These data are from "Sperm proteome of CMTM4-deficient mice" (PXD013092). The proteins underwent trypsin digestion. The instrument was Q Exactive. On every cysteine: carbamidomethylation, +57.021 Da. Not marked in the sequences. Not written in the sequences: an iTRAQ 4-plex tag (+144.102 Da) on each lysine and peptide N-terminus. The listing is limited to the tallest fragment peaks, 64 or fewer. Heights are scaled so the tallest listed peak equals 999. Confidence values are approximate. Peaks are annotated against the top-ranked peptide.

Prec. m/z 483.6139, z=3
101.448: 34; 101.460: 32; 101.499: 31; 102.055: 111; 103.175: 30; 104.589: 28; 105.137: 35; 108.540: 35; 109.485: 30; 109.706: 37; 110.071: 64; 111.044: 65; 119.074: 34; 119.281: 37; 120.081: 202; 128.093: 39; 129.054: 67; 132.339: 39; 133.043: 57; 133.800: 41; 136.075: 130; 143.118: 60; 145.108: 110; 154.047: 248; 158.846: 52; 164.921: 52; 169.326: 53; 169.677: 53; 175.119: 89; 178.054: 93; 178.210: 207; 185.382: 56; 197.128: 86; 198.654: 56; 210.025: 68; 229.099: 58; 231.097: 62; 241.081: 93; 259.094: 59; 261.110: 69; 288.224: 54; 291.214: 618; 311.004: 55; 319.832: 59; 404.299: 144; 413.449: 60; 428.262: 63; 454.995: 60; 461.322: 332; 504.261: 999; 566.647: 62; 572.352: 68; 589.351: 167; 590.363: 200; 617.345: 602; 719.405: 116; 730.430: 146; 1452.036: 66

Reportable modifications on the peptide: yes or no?
No, there is none to report.

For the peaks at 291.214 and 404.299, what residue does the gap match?
Measured gap 113.085 versus residue mass 113.084: a match to leucine or isoleucine (L/I).

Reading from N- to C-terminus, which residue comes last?
The residue is lysine (K).

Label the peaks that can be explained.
{"y1": 291.214, "y2": 404.299, "y3": 461.322, "y4": 590.363, "y5": 719.405, "b3": 504.261, "b4": 617.345, "b5": 730.430, "y4-H2O": 572.352, "a4": 589.351, "internal-EE-CO": 231.097, "internal-EE-H2O": 241.081, "internal-EE": 259.094, "imm. E": 102.055, "intact tag": 145.108}

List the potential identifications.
{"LMDLLEEGLK": "almost certain"}

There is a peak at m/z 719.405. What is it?
The ion at m/z 719.405 is y5, corresponding to the last 5 residues (EEGLK), charge 1+.